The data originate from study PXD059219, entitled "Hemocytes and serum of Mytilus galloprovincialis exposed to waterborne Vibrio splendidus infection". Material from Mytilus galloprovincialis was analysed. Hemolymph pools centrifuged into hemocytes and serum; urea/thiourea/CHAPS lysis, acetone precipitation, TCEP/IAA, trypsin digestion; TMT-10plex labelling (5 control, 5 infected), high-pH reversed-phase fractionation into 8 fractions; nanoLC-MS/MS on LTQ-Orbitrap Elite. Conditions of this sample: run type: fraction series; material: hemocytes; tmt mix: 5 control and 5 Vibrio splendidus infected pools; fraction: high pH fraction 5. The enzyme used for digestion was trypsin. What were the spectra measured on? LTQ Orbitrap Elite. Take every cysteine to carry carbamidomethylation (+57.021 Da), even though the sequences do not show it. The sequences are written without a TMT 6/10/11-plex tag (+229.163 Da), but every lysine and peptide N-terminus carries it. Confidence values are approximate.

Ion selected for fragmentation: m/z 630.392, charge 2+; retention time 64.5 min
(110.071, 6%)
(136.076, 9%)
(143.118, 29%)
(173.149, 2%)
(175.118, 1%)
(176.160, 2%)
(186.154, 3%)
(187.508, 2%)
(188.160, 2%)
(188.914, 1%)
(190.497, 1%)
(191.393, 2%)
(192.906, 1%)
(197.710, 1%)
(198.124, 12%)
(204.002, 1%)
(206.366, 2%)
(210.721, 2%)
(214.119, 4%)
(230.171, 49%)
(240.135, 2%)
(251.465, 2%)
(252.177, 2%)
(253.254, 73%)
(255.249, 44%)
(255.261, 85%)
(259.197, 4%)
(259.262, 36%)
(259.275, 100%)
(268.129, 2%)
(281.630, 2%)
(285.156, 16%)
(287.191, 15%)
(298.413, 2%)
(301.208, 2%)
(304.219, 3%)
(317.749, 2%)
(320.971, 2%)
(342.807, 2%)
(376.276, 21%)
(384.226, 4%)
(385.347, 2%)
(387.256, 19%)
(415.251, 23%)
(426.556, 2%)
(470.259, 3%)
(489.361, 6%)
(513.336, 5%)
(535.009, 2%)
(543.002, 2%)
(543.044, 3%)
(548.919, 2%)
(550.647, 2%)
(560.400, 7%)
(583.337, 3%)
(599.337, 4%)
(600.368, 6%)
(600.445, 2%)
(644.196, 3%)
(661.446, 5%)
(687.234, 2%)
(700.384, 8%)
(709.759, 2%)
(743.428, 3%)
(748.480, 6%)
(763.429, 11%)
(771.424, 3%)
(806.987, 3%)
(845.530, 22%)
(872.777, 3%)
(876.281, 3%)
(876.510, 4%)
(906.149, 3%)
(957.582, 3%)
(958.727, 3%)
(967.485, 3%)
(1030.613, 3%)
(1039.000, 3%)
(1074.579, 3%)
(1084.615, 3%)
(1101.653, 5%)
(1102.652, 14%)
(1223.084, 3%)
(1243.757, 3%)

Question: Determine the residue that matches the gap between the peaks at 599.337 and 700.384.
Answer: Spacing 101.047 -> threonine (T), residue mass 101.048.

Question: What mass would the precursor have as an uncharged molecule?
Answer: Applying (m/z − 1.00728) × 2 yields 1258.769 Da.

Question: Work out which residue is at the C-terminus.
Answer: K, that is, lysine.

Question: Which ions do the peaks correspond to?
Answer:
| m/z | ion |
|---|---|
| 376.276 | y1 |
| 489.361 | y2 |
| 560.400 | y3 |
| 661.446 | y4 |
| 748.480 | y5 |
| 845.530 | y6 |
| 287.191 | b1 |
| 415.251 | b2 |
| 599.337 | b4 |
| 700.384 | b5 |
| 771.424 | b6 |
| 259.197 | a1 |
| 387.256 | a2 |
| 743.428 | a6 |
| 230.171 | intact tag |

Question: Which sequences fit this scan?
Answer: GQPSTALK
Chance of being right: 99%

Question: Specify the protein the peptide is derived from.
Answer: Translation initiation factor 4E (MGAL_10B077300, A0A8B6BYL3), residues 152 to 159.

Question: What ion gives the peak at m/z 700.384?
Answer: m/z 700.384 is b5: the first 5 residues (GQPST), charge 1+.

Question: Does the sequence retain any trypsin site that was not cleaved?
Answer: Missed sites: 0.